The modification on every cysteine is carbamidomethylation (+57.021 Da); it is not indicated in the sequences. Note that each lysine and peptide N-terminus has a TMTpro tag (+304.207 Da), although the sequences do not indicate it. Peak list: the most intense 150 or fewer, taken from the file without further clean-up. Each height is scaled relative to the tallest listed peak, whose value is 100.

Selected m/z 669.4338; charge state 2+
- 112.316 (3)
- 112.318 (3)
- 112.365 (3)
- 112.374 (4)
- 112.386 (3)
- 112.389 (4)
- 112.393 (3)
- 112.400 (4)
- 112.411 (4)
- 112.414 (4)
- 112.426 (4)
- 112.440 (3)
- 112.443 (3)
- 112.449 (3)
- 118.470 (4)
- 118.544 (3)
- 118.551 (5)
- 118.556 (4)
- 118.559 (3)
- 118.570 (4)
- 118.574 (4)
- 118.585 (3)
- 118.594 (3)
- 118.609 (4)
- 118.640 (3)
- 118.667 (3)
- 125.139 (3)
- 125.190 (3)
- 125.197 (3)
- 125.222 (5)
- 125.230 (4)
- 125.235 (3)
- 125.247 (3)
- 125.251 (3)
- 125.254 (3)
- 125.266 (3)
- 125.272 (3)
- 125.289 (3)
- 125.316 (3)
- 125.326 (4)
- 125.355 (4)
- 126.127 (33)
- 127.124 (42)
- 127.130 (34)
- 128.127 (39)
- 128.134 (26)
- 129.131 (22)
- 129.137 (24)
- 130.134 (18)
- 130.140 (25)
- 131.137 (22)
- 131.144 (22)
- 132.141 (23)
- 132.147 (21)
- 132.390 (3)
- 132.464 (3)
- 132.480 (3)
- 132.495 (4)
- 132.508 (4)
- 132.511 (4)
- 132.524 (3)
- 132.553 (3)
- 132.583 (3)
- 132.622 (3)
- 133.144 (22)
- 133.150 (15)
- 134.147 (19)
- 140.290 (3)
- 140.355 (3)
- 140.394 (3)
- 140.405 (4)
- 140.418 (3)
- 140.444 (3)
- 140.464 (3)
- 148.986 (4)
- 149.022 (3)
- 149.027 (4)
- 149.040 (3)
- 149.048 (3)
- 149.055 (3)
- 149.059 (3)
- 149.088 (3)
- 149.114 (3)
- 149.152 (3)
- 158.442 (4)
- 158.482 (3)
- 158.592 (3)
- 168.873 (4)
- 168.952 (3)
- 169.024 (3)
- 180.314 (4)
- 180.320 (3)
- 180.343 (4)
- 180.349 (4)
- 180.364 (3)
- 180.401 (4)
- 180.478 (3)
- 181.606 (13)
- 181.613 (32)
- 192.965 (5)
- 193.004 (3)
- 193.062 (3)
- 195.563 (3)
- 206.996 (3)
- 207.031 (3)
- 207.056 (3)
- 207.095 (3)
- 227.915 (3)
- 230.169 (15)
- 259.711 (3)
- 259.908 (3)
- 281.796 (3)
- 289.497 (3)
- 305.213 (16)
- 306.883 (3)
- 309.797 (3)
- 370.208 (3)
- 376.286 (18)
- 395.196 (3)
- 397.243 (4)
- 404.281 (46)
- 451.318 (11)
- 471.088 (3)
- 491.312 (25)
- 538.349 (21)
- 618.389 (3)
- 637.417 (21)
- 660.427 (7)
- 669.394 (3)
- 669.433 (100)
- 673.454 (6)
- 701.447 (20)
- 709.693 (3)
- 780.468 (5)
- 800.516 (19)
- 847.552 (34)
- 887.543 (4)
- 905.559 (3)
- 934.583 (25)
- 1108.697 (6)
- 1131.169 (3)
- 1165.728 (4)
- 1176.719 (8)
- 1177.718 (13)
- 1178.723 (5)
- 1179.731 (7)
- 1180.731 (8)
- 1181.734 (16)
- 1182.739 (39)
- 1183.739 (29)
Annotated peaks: [(451.318, "y1 +K"), (538.349, "y2 +S"), (637.417, "y3 +V"), (847.552, "y5 +PI"), (934.583, "y6 +S"), (404.281, "b1 +V"), (491.312, "b2 +S"), (701.447, "b4 +PI"), (800.516, "b5 +V"), (887.543, "b6 +S"), (376.286, "a1"), (673.454, "a4"), (660.427, "precursor-H2O++"), (669.433, "precursor++"), (397.243, "int SPIV"), (305.213, "tag ion"), (126.127, "reporter ion"), (127.124, "reporter ion"), (127.130, "reporter ion"), (128.127, "reporter ion"), (128.134, "reporter ion"), (129.131, "reporter ion"), (129.137, "reporter ion"), (130.134, "reporter ion"), (130.140, "reporter ion"), (131.137, "reporter ion"), (131.144, "reporter ion"), (132.141, "reporter ion"), (132.147, "reporter ion"), (133.144, "reporter ion"), (133.150, "reporter ion"), (134.147, "reporter ion")]
ID: VSPIVSK
Match probability: 85%
Other contenders: nothing close
Chemical formula: C49[13C]14H110N10[15N]4O16
Explained intensity: 59%
Backbone bonds with an ion: 5 of 6
Taxon: Homo sapiens
Precursor neutral mass: 1336.853 Da

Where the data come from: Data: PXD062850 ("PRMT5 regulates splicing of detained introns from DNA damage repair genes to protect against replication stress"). The biological material was derived from Homo sapiens. Experimental condition: material: Merkel cell carcinoma cells. Digested with trypsin. MS instrument: Orbitrap Eclipse | fragmentation: HCD.